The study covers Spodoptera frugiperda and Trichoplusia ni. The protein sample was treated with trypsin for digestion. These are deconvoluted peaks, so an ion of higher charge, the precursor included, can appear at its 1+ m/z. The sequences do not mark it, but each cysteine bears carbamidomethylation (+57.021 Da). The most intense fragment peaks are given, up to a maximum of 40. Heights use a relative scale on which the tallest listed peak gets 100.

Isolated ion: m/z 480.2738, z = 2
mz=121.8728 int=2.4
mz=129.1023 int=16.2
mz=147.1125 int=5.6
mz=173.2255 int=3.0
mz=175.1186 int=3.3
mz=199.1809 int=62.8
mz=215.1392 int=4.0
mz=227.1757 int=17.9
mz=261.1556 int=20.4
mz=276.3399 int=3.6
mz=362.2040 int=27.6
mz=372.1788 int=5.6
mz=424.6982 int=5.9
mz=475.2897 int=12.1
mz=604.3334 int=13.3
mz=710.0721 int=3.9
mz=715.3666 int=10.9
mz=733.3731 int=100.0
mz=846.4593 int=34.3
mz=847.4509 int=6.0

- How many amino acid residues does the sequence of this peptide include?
  The peptide is 8 residues long.

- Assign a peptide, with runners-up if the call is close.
  - IIEEITNK | 90%
- IIEELTNK | 10%
Leucine and isoleucine cannot be told apart here.

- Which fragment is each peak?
  129.1023 (y1-H2O), 147.1125 (y1), 199.1809 (a2), 215.1392 (int IT), 227.1757 (b2), 261.1556 (y2), 362.2040 (y3), 372.1788 (int IEE), 475.2897 (y4), 604.3334 (y5), 715.3666 (y6-H2O), 733.3731 (y6), 846.4593 (y7)

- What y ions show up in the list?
  y1, y2, y3, y4, y5, y6 and y7.

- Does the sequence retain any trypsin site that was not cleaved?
  No missed sites.